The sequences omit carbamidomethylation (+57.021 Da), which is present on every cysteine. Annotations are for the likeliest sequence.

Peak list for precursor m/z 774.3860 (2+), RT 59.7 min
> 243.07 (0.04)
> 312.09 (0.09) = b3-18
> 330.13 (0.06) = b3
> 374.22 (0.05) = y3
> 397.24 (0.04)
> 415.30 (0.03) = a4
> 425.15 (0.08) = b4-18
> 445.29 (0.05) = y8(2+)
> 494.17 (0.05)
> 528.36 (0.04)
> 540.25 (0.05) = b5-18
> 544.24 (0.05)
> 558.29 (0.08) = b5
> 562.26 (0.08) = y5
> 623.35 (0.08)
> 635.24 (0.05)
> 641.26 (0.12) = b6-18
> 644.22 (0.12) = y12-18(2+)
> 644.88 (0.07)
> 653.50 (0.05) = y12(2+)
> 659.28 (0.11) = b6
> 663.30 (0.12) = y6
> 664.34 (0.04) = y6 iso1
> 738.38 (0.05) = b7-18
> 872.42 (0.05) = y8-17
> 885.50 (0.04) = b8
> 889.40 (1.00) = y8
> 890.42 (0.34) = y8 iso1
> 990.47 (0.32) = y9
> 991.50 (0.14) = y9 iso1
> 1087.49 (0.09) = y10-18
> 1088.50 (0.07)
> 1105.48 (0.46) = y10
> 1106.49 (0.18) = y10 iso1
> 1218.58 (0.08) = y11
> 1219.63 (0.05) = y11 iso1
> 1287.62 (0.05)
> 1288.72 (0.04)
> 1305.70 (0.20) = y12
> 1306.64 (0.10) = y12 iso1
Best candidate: LESIDTPETGMINK
Estimated confidence: 99%
Mods: none
Elemental formula: C65H110N16O25S
Calculated monoisotopic mass: 1546.7549 Da
Precursor error: +1.7 ppm
Intensity explained: 88%
Bond coverage: 8 of 13
Neutral mass: 1546.757 Da

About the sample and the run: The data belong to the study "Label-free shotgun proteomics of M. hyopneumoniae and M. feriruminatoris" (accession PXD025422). The study's record names Mesomycoplasma hyopneumoniae 232 and Mycoplasma feriruminatoris. Conditions of this sample: strain: 232; material: cells; medium: Hayflick medium without glucose with 0.5% sodium pyruvate; time: 48 h growth. The proteins underwent trypsin digestion. Spectra were acquired by CID fragmentation; the instrument was LTQ Orbitrap Velos. The fragment scans are low resolution (about ±0.5 m/z).